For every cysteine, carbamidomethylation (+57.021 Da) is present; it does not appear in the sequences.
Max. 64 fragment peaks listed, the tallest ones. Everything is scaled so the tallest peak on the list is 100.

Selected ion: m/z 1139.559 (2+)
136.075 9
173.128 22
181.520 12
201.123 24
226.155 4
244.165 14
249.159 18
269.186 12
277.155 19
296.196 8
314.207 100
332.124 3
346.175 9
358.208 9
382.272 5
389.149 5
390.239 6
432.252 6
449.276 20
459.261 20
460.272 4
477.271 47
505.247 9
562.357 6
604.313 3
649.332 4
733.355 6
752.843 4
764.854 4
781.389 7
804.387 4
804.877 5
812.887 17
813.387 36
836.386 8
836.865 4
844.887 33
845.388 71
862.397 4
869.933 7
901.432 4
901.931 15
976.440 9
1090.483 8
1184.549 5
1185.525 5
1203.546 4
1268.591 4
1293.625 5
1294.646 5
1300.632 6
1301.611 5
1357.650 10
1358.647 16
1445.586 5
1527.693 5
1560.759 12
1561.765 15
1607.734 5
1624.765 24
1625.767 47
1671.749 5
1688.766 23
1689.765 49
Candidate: SILYIPSM(+15.99)GPLNNEEVM(+15.99)NPK
Conf.: confident
Modified residues: oxidation on M8 and oxidation on M17 | Formula: C99H160N24O33S2 | Monoisotopic mass: 2277.1021 Da | Explained intensity: 56% | From protein: Histidine kinase/HSP90-like ATPase domain-containing protein (KIW84_022757, A0A9D4YFN9) | Location: 389-408 | Order not fixed by the main ion series: S1-I2, P6-S7, P10-L11, P19-K20
Peak annotations: imm. Y (136.075), a2+ (173.128), b2+ (201.123), y2-H2O+ (226.155), y2+ (244.165), int LY-CO (249.159), int LY (277.155), b3-H2O+ (296.196), b3+ (314.207), y3+ (358.208), int PSM(+15.99)G (389.149), int ILY (390.239), a4+ (449.276), b4-H2O+ (459.261), b4+ (477.271), y4+ (505.247), y5+ (604.313), y6+ (733.355), y13++ (752.843), y15-CH4SO++ (812.887), y15++ (844.887), y7+ (862.397), y16++ (901.432), y8+ (976.440), y9+ (1090.483), y11+ (1300.632), y12+ (1357.650), y12+ 13C (1358.647), y15-CH4SO+ (1624.765), y15-NH3+ (1671.749), y15+ (1688.766)

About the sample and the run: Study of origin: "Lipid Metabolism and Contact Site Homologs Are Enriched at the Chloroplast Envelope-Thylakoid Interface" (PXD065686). Material from Lathyrus oleraceus was analysed. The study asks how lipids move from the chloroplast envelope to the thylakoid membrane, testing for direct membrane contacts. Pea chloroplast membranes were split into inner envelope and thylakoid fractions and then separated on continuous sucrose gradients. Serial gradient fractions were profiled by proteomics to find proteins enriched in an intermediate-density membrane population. Sample conditions: material: chloroplast membrane fraction; extract: sucrose gradient membrane fraction, in-gel tryptic digest. Digestion of the proteins employed trypsin. Spectra from Orbitrap Eclipse.